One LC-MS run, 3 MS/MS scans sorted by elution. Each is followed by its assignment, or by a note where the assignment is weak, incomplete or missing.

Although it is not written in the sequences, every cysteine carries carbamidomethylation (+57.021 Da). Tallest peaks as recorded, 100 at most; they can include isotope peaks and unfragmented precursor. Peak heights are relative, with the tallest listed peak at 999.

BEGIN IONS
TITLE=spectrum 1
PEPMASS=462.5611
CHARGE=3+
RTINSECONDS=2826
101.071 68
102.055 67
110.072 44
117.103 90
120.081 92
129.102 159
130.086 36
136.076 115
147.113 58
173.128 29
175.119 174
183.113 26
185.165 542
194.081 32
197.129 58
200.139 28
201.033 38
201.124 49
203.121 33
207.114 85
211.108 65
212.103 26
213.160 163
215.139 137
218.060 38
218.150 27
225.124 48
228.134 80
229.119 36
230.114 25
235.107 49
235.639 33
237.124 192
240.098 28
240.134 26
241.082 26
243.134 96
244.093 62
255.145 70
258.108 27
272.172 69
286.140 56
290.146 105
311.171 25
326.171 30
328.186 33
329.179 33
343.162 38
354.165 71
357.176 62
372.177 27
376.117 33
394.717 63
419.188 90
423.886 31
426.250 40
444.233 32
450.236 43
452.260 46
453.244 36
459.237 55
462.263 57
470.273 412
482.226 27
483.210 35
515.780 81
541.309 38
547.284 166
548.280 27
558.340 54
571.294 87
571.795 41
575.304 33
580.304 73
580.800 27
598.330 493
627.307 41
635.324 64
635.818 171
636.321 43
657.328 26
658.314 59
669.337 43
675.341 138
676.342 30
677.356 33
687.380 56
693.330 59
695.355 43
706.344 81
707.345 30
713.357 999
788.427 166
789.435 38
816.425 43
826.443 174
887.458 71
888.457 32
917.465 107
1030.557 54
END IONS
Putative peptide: TYSFAEEGSK(me)PR
How sure: long shot, 35%
Lower-ranked matches: none
Ion assignments: 102.055 [E immonium], 120.081 [F immonium], 136.076 [Y immonium], 175.119 [y1], 237.124 [a2], 255.145 [y2-NH3], 272.172 [y2], 444.233 [y8²⁺], 541.309 [y5-NH3], 558.340 [y5], 687.380 [y6], 816.425 [y7], 887.458 [y8], 888.457 [y8+i]

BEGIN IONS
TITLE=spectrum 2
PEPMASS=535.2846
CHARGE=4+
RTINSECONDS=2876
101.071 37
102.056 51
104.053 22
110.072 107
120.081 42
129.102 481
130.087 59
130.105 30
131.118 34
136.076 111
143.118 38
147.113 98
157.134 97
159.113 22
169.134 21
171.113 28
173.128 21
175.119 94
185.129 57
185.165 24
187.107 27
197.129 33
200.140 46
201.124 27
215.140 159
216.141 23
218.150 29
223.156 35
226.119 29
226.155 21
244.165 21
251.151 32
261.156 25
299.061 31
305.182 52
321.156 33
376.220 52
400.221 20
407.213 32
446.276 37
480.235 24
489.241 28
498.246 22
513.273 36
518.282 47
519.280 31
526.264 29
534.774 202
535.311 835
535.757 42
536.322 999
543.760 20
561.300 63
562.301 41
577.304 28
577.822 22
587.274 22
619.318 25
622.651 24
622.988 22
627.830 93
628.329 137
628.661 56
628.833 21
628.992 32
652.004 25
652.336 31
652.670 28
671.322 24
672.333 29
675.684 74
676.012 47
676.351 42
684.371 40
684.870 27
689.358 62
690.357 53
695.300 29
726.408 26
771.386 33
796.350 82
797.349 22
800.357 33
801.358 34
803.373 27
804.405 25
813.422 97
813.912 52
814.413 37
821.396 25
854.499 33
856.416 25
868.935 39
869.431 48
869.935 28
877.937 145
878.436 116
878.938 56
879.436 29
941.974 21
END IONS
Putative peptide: LAAKEEELTQLK(fo)NEHASAK
How sure: toss-up, 50%
Lower-ranked matches: LAAKEEELT(fo)QLKNEHASAK (long shot, 25%)
Ion assignments for the first candidate: 101.071 [Q immonium], 102.056 [E immonium], 110.072 [H immonium], 129.102 [y1-H2O], 130.087 [y1-NH3], 130.105 [y1-H2O+i], 147.113 [y1], 157.134 [a2], 185.129 [b2], 200.140 [y2-H2O], 201.124 [y2-NH3], 218.150 [y2], 305.182 [y3], 376.220 [y4], 400.221 [internal AAKE], 513.273 [y5], 577.304 [y10²⁺], 619.318 [y11-NH3²⁺], 627.830 [y11²⁺], 628.329 [y16³⁺], 628.661 [y16³⁺+i], 628.992 [y16³⁺+2i], 652.004 [y17³⁺], 652.336 [y17³⁺+i], 652.670 [y17³⁺+2i], 675.684 [y18³⁺], 676.012 [y18³⁺+i], 676.351 [y18³⁺+2i], 684.371 [y12²⁺], 684.870 [y12²⁺+i], 771.386 [b7], 804.405 [b14-H2O²⁺], 813.422 [b14²⁺], 868.935 [y15-H2O²⁺], 869.431 [y15-NH3²⁺], 869.935 [y15-NH3²⁺+i], 877.937 [y15²⁺], 878.436 [y15²⁺+i], 878.938 [y15²⁺+2i], 879.436 [y15²⁺+3i], 941.974 [y16²⁺]

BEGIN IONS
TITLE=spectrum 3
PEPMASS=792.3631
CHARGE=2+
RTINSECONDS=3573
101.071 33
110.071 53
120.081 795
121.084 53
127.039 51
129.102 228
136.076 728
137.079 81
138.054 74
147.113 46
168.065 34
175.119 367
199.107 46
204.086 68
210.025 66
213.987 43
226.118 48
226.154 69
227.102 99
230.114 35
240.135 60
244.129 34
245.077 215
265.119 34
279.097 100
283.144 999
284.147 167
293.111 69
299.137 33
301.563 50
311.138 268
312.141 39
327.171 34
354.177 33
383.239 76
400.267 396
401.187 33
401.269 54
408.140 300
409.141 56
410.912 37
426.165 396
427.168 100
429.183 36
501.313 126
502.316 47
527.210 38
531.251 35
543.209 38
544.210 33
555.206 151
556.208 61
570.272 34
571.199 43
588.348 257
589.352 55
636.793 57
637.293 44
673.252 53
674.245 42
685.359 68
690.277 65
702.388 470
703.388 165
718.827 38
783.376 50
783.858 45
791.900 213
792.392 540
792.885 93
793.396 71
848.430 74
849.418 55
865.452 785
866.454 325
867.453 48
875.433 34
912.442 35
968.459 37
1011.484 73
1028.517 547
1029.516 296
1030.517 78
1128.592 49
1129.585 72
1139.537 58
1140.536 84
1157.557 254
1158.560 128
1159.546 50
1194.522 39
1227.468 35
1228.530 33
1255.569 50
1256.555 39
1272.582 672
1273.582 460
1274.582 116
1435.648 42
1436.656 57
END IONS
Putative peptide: FYDEYYNSTPKR selected as M+1
How sure: near certain, 99%
Lower-ranked matches: none
Matched intensity: 78%
Bond coverage: 10 of 11
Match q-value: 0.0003
Ion assignments: 120.081 [F immonium], 121.084 [F immonium+i], 136.076 [Y immonium], 137.079 [Y immonium+i], 175.119 [y1], 199.107 [internal TP], 226.154 [internal PK], 245.077 [internal DE], 265.119 [internal EY-CO], 279.097 [internal YD], 283.144 [a2], 284.147 [a2+i], 293.111 [internal EY], 311.138 [b2], 312.141 [b2+i], 383.239 [y3-NH3], 400.267 [y3], 401.269 [y3+i], 408.140 [internal YDE], 409.141 [internal YDE+i], 426.165 [b3], 427.168 [b3+i], 501.313 [y4], 502.316 [y4+i], 527.210 [a4], 555.206 [b4], 556.208 [b4+i], 570.272 [y9-H2O²⁺], 571.199 [internal YDEY], 588.348 [y5], 589.352 [y5+i], 636.793 [y10²⁺], 637.293 [y10²⁺+i], 685.359 [y6-NH3], 702.388 [y6], 703.388 [y6+i], 848.430 [y7-NH3], 865.452 [y7], 866.454 [y7+i], 867.453 [y7+2i], 1011.484 [y8-NH3], 1028.517 [y8], 1029.516 [y8+i], 1030.517 [y8+2i], 1139.537 [y9-H2O], 1140.536 [y9-NH3], 1157.557 [y9], 1158.560 [y9+i], 1272.582 [y10], 1273.582 [y10+i], 1274.582 [y10+2i], 1435.648 [y11], 1436.656 [y11+i]

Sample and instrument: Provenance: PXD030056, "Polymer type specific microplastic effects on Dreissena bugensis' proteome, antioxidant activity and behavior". Taxon: Dreissena rostriformis bugensis. Sample conditions: material: digestive gland. Proteins were subjected to digestion with trypsin. Instrument for these spectra: Q Exactive HF-X.